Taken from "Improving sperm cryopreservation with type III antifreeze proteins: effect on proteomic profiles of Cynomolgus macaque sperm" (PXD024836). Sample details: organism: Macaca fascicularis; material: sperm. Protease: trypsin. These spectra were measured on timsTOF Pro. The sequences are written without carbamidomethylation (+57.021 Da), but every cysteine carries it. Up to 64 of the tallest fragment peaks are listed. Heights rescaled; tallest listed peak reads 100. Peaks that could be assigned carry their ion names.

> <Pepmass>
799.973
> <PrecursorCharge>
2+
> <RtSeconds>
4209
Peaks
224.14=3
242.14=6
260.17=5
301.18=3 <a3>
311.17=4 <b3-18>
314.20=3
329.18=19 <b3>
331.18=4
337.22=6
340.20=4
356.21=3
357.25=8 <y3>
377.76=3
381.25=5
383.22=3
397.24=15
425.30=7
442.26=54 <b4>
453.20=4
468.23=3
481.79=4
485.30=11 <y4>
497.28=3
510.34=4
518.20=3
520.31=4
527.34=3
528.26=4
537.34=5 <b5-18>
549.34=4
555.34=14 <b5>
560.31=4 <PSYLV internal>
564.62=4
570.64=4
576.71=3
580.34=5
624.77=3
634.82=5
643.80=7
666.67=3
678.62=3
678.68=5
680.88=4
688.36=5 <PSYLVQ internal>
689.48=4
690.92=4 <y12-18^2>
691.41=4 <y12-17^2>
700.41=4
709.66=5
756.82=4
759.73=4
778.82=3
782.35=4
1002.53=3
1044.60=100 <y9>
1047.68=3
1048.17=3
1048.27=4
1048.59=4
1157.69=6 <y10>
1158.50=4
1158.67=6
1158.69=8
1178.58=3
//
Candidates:
1. SLQIIPSYLVQPLK: fairly high, 90%
Mods: none | Elemental formula: C76H127N17O20 | Monoisotopic mass: 1597.9443 Da | Cleavages seen: 5 of 13 | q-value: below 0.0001 | Stretches of unproven order: S1-Q3, P6-V10, P12-K14